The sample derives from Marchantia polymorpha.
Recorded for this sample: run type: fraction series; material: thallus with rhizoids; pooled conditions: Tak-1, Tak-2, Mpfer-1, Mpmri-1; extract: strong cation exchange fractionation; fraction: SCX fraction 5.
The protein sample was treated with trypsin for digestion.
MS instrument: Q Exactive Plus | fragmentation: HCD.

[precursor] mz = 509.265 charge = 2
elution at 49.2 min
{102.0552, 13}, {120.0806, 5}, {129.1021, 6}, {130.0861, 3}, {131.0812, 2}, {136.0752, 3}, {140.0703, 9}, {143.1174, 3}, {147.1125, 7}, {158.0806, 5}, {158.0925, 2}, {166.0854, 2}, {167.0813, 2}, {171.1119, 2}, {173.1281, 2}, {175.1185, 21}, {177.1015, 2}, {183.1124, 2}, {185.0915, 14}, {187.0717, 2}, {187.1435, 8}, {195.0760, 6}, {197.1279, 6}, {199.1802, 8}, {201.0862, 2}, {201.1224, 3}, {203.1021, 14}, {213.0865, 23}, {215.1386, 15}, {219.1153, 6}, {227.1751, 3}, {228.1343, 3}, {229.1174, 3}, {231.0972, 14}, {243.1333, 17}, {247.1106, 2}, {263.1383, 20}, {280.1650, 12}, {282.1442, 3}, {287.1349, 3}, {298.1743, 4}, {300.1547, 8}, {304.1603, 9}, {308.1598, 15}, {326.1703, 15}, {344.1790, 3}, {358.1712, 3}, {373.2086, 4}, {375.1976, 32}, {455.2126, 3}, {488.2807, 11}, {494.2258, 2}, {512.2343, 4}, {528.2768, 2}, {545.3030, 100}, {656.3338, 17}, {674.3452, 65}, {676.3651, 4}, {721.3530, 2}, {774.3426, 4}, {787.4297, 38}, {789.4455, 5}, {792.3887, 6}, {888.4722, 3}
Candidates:
1. ETLEGLAER, probability 99%
Modified residues: none; Bond coverage: 8 of 8; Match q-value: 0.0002; Source protein: phenylalanine--tRNA ligase (AXG93_4102s1080, A0A176VW54); Organism: Marchantia polymorpha; Neutral mass: 1016.515 Da
Matched peaks: a1 (102.0552), internal-GL-CO (143.1174), y1-NH3 (158.0925), internal-GL (171.1119), y1 (175.1185), internal-EG (187.0717), internal-TL-CO (187.1435), internal-TL-H2O (197.1279), internal-AE (201.0862), a2 (203.1021), b2-H2O (213.0865), internal-TL (215.1386), b2 (231.0972), internal-LE (243.1333), internal-LEG-H2O (282.1442), y2-NH3 (287.1349), internal-LEG (300.1547), y2 (304.1603), b3-H2O (326.1703), b3 (344.1790), y3-NH3 (358.1712), y3 (375.1976), b4-H2O (455.2126), y4 (488.2807), b5-H2O (512.2343), y5-NH3 (528.2768), y5 (545.3030), y6-H2O (656.3338), y6 (674.3452), y7 (787.4297), y8 (888.4722)